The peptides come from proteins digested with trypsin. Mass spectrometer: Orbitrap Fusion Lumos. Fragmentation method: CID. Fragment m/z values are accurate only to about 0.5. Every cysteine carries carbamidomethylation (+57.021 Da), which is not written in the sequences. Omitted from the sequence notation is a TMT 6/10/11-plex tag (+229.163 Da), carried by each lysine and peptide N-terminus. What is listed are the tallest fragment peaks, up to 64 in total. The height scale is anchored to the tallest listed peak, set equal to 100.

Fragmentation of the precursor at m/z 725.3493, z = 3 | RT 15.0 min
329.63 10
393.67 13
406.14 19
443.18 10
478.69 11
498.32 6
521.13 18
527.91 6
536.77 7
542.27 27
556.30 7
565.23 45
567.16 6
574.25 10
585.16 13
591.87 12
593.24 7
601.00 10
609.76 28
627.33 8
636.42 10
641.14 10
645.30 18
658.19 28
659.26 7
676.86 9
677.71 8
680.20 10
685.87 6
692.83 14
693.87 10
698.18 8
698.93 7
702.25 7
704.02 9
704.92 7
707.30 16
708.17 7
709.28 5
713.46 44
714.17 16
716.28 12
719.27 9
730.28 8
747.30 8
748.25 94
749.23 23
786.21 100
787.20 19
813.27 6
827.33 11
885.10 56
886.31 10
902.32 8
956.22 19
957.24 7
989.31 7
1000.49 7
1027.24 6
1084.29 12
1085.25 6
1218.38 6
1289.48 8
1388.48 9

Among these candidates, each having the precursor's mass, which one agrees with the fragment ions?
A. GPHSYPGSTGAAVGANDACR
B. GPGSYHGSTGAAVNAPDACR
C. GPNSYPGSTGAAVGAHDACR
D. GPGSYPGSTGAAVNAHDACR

C fits best.

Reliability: confident
Identified fragments: 406.14 y3, 521.13 y4, 658.19 y5, 329.63 y5++, 786.21 y7, 393.67 y7++, 443.18 y8++, 956.22 y9, 478.69 y9++, 1027.24 y10, 1084.29 y11, 593.24 y12++, 713.46 y15++, 585.16 b4, 748.25 b5, 902.32 b7, 989.31 b8, 574.25 b10++, 1218.38 b11, 609.76 b11++, 1289.48 b12, 645.30 b12++, 1388.48 b13, 885.10 b17++, 1000.49 b19++, 641.14 y5-NH3, 567.16 b4-H2O, 730.28 b5-H2O, 565.23 b10-H2O++, 685.87 b13-H2O++, 636.42 b12-H2O++ or y13++, 827.33 b16++ or b6-H2O, 719.27 p-H2O+++, 659.26 y5 iso1, 749.23 b5 iso1, 787.20 y7 iso1, 957.24 y9 iso1, 1085.25 y11 iso1